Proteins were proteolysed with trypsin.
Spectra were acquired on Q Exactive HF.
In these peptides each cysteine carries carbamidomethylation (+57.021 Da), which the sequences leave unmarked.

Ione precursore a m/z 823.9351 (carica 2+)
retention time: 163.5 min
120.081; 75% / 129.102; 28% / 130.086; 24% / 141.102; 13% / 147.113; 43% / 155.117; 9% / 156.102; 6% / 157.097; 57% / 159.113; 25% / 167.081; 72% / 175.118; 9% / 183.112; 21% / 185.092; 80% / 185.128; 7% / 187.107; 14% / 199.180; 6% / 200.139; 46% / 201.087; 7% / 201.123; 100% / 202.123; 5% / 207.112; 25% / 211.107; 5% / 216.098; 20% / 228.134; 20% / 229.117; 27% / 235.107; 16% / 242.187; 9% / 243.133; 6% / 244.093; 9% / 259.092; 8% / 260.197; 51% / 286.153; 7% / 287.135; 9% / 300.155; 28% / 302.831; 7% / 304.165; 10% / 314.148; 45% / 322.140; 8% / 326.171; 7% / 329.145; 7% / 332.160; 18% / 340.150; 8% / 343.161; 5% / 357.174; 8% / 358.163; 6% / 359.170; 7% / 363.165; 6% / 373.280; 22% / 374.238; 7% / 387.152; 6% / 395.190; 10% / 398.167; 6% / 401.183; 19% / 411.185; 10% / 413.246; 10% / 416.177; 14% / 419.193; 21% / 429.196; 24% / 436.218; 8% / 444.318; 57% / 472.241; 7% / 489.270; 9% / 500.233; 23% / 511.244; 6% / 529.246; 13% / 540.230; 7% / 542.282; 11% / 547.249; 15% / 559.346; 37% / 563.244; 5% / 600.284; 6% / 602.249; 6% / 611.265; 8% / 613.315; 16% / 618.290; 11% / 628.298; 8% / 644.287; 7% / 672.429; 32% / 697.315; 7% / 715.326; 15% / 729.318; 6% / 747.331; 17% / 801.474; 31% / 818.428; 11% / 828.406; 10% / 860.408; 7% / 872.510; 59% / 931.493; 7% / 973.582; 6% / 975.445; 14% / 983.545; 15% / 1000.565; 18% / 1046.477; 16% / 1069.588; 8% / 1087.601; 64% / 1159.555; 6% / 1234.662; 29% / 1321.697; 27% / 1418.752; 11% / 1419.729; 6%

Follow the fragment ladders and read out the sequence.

The precursor sits at m/z 823.9351 with charge 2+, so the neutral mass is 1645.856 Da.

Beginning at water plus a proton (19.018), read the y ions from the C-terminus:
y1 147.113: +128.095 = K
y2 260.197: +113.084 = L/I
y3 373.280: +113.083 = L/I
y4 444.318: +71.038 = A
y5 559.346: +115.028 = D
y6 672.429: +113.083 = L/I
y7 801.474: +129.045 = E
y8 872.510: +71.036 = A
y9 1000.565: +128.055 = Q
y10 1087.601: +87.036 = S
y11 1234.662: +147.061 = F
y12 1321.697: +87.035 = S
y13 1418.752: +97.055 = P
From the final y ion to the full peptide (MH+): 228.11 = possibly D + L/I, or E + V, or M + P (order not shown)

We read the b series from the N-terminus, starting from a proton (1.007):
b2 229.117: +228.110 = possibly D + L/I, or E + V, or M + P (order not shown)
b3 326.171: +97.054 = P
b? 975.445: +649.274 = a gap (residues unknown)

Result: <gap 228.110>PSFSQAELDALLK, incomplete where a mass is shown. Each L may be isoleucine.

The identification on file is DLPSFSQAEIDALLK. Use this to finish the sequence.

228.110 Da is DL, whose residues add up to 228.111.
Peptide mass: 1645.856 Da (calculated).

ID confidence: 99%
Peak annotations:
- y1, 147.11
- y2, 260.20
- y3, 373.28
- y4, 444.32
- y5, 559.35
- y6, 672.43
- y7, 801.47
- y8, 872.51
- y9, 1000.57
- y10, 1087.60
- y11, 1234.66
- y12, 1321.70
- y13, 1418.75
- b2, 229.12
- b3, 326.17
- b9, 975.45
- y1-H2O, 129.10
- y1-NH3, 130.09
- y2-H2O, 242.19
- y9-NH3, 983.55
- y10-H2O, 1069.59
- b2-H2O, 211.11
- b4-H2O, 395.19
- a2, 201.12
- internal PS-CO, 157.10
- internal PS-H2O, 167.08
- internal PS, 185.09
- internal AL, 185.13
- internal AE, 201.09
- internal SF-CO, 207.11
- internal SQ, 216.10
- internal SF, 235.11
- internal EI, 243.13
- internal SQA, 287.14
- internal IDA, 300.16
- internal PSF-H2O, 314.15
- internal SFS, 322.14
- internal QAE, 329.15
- internal PSF, 332.16
- internal EID-H2O, 340.15
- internal EID, 358.16
- internal FSQ, 363.17
- internal SQAE, 416.18
- internal PSFS, 419.19
- internal AEID, 429.20
- internal PSFSQ, 547.25
- internal PSFSQA, 618.29
- imm. F, 120.08